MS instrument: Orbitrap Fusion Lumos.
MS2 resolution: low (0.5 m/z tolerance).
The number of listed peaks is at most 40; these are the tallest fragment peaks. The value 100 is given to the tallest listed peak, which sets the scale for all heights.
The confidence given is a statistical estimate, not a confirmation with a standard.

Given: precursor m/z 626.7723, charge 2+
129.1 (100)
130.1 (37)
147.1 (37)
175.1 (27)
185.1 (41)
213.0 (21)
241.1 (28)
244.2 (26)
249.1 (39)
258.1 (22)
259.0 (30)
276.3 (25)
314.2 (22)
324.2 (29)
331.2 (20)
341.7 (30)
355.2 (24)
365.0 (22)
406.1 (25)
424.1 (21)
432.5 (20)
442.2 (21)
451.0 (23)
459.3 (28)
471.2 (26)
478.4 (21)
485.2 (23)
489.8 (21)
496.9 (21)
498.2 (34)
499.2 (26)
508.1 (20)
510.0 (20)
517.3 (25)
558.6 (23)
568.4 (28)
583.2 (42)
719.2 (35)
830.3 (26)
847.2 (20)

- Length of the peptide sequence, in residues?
  Length: 10 residues.

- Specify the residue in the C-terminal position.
  Lysine, K.

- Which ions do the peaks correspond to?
  147.1 is y1, 517.3 is y4, 719.2 is y6, 424.1 is y7^2+, 406.1 is b3, 129.1 is y1-18, 258.1 is y2-18, 259.0 is b2-18, 847.2 is b7-17, 249.1 is a2

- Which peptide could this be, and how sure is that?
  #1 M(+15.99)EEQSDQLEK (almost certain)

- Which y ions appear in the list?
  y1, y4, y6 and y7.

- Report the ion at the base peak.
  It is y1-18 at m/z 129.1: the last residue (K), charge 1+ after loss of water.